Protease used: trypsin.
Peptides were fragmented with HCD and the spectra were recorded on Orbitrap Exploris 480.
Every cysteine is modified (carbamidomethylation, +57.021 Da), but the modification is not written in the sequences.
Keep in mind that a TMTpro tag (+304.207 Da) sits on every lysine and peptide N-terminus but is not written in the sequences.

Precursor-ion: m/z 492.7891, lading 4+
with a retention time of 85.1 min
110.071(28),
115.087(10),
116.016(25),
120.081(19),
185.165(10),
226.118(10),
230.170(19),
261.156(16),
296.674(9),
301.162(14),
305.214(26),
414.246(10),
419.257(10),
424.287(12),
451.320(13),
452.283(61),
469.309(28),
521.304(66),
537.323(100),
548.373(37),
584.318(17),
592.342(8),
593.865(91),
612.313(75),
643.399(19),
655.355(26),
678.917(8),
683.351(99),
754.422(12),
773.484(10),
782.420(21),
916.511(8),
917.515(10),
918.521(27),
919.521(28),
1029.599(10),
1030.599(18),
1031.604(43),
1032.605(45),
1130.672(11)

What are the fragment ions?
y1 +K at 451.32, y2 +P at 548.37, y4 +PQ at 773.48, y7^2 +SGR at 537.32, y8^2 +I at 593.87, y9^2 +V at 643.40, y10^2 +A at 678.92, b1 +F at 452.28, b2 +C at 612.31, b3 +A at 683.35, b4 +V at 782.42, a1 at 424.29, a2 at 584.32, a3 at 655.36, a4 at 754.42, int PQ at 226.12, int SGR at 301.16, int ISGR at 414.25, Imm-F at 120.08, tag ion at 305.21

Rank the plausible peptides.
FCAVISGRPQPK
Confidence: confident, 99%
Competing matches: n/a

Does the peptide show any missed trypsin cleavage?
Count: 0.